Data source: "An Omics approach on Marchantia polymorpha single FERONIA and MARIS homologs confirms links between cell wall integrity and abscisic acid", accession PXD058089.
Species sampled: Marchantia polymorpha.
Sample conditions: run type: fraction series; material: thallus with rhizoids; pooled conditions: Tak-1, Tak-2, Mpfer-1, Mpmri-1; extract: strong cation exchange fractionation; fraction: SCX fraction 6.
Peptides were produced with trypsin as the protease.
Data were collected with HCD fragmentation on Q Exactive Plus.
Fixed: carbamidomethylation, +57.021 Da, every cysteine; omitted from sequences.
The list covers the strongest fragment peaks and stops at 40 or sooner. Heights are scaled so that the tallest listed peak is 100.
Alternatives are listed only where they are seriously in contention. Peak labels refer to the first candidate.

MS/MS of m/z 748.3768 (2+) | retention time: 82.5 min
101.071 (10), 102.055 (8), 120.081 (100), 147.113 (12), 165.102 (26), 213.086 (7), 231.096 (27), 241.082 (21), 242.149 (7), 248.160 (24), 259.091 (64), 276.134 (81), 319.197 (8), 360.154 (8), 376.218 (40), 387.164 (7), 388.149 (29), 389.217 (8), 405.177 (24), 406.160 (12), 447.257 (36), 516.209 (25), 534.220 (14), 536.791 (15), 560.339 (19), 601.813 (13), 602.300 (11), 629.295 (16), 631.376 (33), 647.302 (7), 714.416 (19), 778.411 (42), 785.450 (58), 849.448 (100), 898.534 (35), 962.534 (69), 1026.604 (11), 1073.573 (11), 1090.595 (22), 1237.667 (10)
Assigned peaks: {"120.08": "imm(F)", "849.45": "y9", "276.13": "internal FQ", "962.53": "y10", "259.09": "b2", "785.45": "y9-CH4SO", "778.41": "y8", "376.22": "y4", "447.26": "y5", "898.53": "y10-CH4SO", "631.38": "y7", "388.15": "b3-H2O", "231.10": "a2", "516.21": "b4-H2O", "405.18": "internal EFQ", "248.16": "y2", "1090.60": "y11", "241.08": "b2-H2O", "714.42": "y8-CH4SO", "560.34": "y6", "629.30": "b5-H2O", "536.79": "y11-H2O^2+", "534.22": "b4", "406.16": "b3", "147.11": "y1", "1073.57": "y11-NH3", "1237.67": "y12", "101.07": "imm(Q)", "389.22": "internal FQL", "319.20": "y3", "102.06": "a1", "387.16": "internal EFQ-H2O", "242.15": "internal QL", "647.30": "b5"}
Peptide call: EEFQLAM(+15.99)ALAGATK
Estimated probability: 99%
Formula: C65H106N16O22S | Theoretical neutral mass: 1494.7388 Da | Error: +0.1 ppm | Bond coverage: 12 of 13